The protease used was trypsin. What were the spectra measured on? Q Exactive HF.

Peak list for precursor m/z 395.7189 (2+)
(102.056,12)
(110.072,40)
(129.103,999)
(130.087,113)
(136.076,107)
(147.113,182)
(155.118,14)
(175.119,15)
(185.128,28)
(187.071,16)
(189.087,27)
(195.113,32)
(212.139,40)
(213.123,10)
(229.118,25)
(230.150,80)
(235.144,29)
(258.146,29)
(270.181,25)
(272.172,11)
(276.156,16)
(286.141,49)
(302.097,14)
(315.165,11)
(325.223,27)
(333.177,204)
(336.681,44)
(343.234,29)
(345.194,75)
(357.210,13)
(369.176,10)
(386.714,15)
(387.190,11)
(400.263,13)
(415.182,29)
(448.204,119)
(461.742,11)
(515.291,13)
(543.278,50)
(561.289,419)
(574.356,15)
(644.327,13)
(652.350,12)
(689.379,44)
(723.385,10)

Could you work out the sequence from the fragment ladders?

Given a precursor m/z of 395.7189 and a charge of 2+, the neutral mass equals 789.423 Da.

y series from the C-terminal end, starting value H2O + H+ (19.018):
y1 147.113: +128.095 = K
y2 276.156: +129.043 = E
y3 333.177: +57.021 = G
y4 448.204: +115.027 = D
y5 561.289: +113.085 = L/I
y6 689.379: +128.090 = K
Difference between MH+ and the last y ion: 101.05 = T

From the N-terminus, the b series, with one proton (1.007) as its origin:
b2 230.150: +229.143 = perhaps K + T (order unknown)
b3 343.234: +113.084 = L/I
b(n) 644.327: +301.093 = perhaps D + W (order unknown)
Delta mass, final b ion to full peptide (MH+ minus water): 128.09 = K

TKLDGEK is the matched peptide, and its calculated mass is 789.423 Da. The mass differences alone cannot distinguish L from I.

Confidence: confident
Fragment ions: 147.113 [y1], 276.156 [y2], 333.177 [y3], 448.204 [y4], 561.289 [y5], 689.379 [y6], 345.194 [y6++], 230.150 [b2], 343.234 [b3], 258.146 [b5++], 644.327 [b6], 129.103 [y1-H2O], 130.087 [y1-NH3], 315.165 [y3-H2O], 543.278 [y5-H2O], 336.681 [y6-NH3++], 212.139 [b2-H2O], 213.123 [b2-NH3], 325.223 [b3-H2O], 386.714 [p-H2O++], 187.071 [int GE], 229.118 [int LD], 286.141 [int LDG], 302.097 [int DGE], 415.182 [int LDGE], 102.056 [immonium E]